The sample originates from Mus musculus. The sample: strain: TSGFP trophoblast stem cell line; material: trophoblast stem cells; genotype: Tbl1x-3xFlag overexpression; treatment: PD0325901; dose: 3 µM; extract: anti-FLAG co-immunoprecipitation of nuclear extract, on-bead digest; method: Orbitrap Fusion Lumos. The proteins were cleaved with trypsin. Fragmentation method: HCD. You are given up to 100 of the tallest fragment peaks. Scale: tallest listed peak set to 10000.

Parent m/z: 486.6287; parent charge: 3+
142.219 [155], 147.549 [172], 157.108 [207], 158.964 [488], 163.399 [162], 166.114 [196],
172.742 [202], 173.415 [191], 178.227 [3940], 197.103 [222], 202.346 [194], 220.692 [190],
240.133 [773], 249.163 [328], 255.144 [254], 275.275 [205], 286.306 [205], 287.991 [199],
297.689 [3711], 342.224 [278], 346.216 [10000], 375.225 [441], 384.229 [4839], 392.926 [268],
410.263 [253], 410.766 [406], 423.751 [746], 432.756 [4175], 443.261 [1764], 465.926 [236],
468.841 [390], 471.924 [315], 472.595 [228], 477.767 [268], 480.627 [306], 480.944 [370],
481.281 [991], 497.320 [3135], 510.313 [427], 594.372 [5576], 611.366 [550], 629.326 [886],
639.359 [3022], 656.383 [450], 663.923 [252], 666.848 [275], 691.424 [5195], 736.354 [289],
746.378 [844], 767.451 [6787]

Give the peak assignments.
{"497.320": "y4", "249.163": "y4^2", "594.372": "y5 +P", "297.689": "y5^2", "691.424": "y6 +P", "346.216": "y6^2", "410.263": "y7^2 +K", "342.224": "b3 +GRK", "510.313": "b5 +PA", "639.359": "b6 +E", "767.451": "b7 +K", "384.229": "b7^2", "432.756": "b8^2 +P", "481.281": "b9^2 +P", "157.108": "y1-H2O", "255.144": "y2-NH3", "197.103": "b2-NH3", "375.225": "b7-H2O^2", "423.751": "b8-H2O^2", "480.627": "precursor-H2O^3"}

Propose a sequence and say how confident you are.
GRKPAEKPPPKPR [99%]

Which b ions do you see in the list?
b3, b5, b6, b7, b8 and b9.

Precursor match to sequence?
The error is +1.1 ppm relative to the theoretical m/z of 486.6282.

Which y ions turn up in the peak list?
y4, y5, y6 and y7.